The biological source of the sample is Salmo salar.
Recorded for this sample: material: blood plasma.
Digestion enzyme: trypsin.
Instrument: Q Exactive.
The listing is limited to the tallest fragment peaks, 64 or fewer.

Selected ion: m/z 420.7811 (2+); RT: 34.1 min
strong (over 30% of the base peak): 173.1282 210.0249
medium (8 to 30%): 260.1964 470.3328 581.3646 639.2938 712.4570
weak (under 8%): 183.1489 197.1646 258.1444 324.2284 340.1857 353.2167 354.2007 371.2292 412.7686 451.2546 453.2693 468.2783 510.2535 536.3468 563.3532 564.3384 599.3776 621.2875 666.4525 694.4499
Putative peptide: KLEPLIK
ID confidence: 90%
Next best: none
Error: -0.5 ppm | Explained intensity: 38% | Neutral mass: 839.548 Da | Order taken from the database: none
Assignments: y(2) at 260.1964, int(PLI) at 324.2284, int(LEP) at 340.1857, b(3)-H2O at 353.2167, b(3)-NH3 at 354.2007, b(3) at 371.2292, b(4)-NH3 at 451.2546, int(LEPL) at 453.2693, b(4) at 468.2783, y(4) at 470.3328, b(5)-H2O at 563.3532, b(5)-NH3 at 564.3384, b(5) at 581.3646, y(5) at 599.3776, a(6) at 666.4525, b(6) at 694.4499, y(6) at 712.4570